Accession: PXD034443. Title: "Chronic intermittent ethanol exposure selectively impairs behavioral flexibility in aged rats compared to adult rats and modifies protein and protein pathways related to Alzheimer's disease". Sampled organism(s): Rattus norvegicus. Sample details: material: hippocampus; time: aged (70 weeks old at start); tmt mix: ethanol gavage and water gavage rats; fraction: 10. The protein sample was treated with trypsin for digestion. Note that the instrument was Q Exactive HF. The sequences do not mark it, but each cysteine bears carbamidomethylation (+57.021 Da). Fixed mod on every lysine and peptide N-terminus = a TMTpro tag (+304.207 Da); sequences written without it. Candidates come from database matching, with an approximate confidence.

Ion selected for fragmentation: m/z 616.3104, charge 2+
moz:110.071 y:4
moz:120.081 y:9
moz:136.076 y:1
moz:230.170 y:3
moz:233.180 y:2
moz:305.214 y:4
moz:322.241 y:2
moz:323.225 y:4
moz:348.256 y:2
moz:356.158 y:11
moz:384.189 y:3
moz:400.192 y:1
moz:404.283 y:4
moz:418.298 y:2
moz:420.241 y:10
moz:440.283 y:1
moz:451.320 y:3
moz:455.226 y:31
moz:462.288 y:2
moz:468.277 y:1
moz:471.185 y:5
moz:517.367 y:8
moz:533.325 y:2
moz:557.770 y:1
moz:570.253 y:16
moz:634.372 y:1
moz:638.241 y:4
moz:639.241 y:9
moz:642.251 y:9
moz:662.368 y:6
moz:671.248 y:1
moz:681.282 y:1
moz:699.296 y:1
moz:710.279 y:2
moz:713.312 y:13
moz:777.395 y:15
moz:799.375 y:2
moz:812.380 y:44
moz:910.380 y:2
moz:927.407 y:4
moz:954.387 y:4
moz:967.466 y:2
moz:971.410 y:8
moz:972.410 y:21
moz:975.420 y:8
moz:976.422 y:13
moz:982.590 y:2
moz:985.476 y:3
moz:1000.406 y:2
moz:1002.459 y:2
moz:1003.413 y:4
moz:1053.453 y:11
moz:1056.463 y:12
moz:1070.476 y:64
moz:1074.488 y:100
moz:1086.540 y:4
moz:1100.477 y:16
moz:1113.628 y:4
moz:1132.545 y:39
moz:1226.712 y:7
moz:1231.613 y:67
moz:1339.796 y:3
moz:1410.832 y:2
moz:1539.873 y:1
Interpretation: unknown